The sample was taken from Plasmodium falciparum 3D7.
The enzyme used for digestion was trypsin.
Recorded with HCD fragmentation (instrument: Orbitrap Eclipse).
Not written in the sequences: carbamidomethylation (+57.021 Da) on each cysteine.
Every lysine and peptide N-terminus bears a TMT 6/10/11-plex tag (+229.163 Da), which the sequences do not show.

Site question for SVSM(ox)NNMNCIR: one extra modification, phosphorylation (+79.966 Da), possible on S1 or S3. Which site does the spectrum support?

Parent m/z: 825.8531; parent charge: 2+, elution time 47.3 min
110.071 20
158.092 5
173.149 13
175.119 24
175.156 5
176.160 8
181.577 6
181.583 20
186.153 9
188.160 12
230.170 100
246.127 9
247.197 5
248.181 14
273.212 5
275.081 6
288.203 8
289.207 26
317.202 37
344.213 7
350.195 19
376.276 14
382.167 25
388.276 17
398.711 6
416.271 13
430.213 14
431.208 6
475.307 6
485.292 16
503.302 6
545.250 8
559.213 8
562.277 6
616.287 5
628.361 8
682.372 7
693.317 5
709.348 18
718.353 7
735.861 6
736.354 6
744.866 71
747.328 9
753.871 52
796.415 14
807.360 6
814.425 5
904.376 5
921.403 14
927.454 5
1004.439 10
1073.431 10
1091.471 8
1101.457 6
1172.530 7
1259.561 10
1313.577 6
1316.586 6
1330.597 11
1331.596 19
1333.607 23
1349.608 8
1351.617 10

The position is S3, as in SVS(ph)M(ox)NNMNCIR. S3, not S1, is consistent with b1+ at 317.202 and b2+ at 416.271.

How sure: 0.99
Annotation: y1+ (175.119), y2+ (288.203), y4+ (562.277), y5+ (693.317), y6+ (807.360), y7+ (921.403), b1+ (317.202), b2+ (416.271), y1-NH3+ (158.092), y3-NH3+ (431.208), y4-NH3+ (545.250), y7-NH3+ (904.376), y8-CH4SO+ (1004.439), b3-H3PO4+ (485.292), a1+ (289.207), a2+ (388.276), cleaved tag (230.170)